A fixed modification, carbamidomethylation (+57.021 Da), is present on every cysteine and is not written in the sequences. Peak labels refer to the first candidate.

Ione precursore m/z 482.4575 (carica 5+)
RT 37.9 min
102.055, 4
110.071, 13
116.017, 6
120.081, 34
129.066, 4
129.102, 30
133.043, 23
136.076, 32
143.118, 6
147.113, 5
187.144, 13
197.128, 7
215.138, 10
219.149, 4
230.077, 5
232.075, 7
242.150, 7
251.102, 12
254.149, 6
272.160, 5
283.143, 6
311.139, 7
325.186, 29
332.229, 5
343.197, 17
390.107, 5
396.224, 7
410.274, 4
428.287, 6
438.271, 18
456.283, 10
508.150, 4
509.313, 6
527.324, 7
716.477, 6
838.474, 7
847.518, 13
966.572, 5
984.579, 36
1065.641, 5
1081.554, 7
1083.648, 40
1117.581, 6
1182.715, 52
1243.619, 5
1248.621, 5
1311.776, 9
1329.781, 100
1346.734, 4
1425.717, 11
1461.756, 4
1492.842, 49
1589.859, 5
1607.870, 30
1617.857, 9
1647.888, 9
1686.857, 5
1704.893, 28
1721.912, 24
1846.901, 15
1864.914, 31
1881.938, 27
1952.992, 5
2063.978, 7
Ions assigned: 110.071 [imm H]; 120.081 [imm F]; 129.066 [b2]; 129.102 [y1-H2O]; 133.043 [imm C(cam)]; 136.076 [imm Y]; 147.113 [y1]; 187.144 [int LT-CO]; 197.128 [int LT-H2O]; 215.138 [int LT]; 230.077 [int ND]; 232.075 [int AC]; 242.150 [b3]; 254.149 [int GLT-H2O]; 272.160 [int GLT]; 283.143 [int YF-CO]; 311.139 [int YF]; 325.186 [b4-H2O]; 332.229 [y3]; 343.197 [b4]; 390.107 [int CND]; 428.287 [a5]; 438.271 [b5-H2O]; 456.283 [b5]; 509.313 [b6-H2O]; 527.324 [b6]; 716.477 [y6]; 847.518 [y7]; 984.579 [y8]; 1083.648 [y9]; 1182.715 [y10]; 1329.781 [y11]; 1492.842 [y12]; 1589.859 [y13-H2O]; 1607.870 [y13]; 1704.893 [y14-NH3]; 1721.912 [y14]; 1864.914 [y15-NH3]; 1881.938 [y15]; 1952.992 [y16]
Suggested sequence: AGLTIACNDYFVVHMKQKGKK
ID confidence: confident
Close rivals: none close
PTMs: only the fixed ones
Molecular formula: C107H174N30O29S2
Calculated monoisotopic mass: 2407.2504 Da
Precursor mass error: +0.3 ppm
Intensity explained: 82%
Protein match: Protein S100-A10 (S100A10, P60903)
Residues: 77-97
Measured neutral mass: 2407.251 Da
Residues the ladder does not order: A1-G2, K16-K18, G19-K20

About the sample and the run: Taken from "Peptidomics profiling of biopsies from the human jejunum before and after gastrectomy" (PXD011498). The origin of the sample is Homo sapiens. Sample conditions: material: jejunum biopsy tissue; extract: peptides, guanidine HCl homogenate, acetonitrile precipitation, HLB solid phase extraction, reduced and alkylated. Peptides analyzed as is, no protease digest. The instrument was Q Exactive.